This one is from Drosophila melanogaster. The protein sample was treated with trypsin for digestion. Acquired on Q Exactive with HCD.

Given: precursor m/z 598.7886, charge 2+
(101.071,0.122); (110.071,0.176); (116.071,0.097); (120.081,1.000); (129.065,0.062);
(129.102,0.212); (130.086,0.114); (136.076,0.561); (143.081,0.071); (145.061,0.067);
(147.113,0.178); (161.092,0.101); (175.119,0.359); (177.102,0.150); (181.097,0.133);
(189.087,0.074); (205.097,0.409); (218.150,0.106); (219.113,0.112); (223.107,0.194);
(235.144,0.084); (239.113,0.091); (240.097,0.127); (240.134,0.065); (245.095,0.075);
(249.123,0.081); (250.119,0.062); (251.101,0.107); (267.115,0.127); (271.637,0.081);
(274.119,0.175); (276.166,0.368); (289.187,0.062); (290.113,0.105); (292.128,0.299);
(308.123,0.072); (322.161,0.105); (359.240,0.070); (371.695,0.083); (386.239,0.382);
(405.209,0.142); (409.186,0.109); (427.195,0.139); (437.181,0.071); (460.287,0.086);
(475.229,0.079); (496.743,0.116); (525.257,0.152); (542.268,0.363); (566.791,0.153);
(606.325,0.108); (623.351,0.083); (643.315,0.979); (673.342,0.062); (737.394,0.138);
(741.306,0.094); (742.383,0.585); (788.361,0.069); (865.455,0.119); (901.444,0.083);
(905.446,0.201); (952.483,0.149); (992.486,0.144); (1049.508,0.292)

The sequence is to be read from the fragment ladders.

The 2+ precursor ion, m/z 598.7886, has neutral mass 1195.563 Da.

In the y series, reading runs from the C-terminus and begins at water plus a proton (19.018):
y1 175.119: +156.101 = R
y2 276.166: +101.047 = T
y3 405.209: +129.043 = E
y4 542.268: +137.059 = H
y5 643.315: +101.047 = T
y6 742.383: +99.068 = V
y7 905.446: +163.063 = Y
y8 992.486: +87.040 = S
y9 1049.508: +57.022 = G
MH+ exceeds the last y ion by 147.06, corresponding to F

Starting from a proton (1.007), the b series reads from the N-terminus:
b2 205.097: +204.090 = a gap that fits F + G (order open)
b3 292.128: +87.031 = S

The peptide comes out as FGSYVTHETR, calculated mass 1195.562 Da.

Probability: 0.99
Peak labels: y1 +R = 175.119, y2 +T = 276.166, y3 +E = 405.209, y4 +H = 542.268, y5 +T = 643.315, y5²⁺ = 322.161, y6 +V = 742.383, y6²⁺ = 371.695, y7 +Y = 905.446, y8 +S = 992.486, y8²⁺ = 496.743, y9 +G = 1049.508, y9²⁺ = 525.257, b2 +FG = 205.097, b3 +S = 292.128, b3-H2O = 274.119, b4-H2O = 437.181, a2 = 177.102, GS internal = 145.061, SY-CO internal = 223.107, TH internal = 239.113, SY internal = 251.101, GSY-H2O internal = 290.113, GSY internal = 308.123, imm(H) = 110.071, imm(F) = 120.081, imm(Y) = 136.076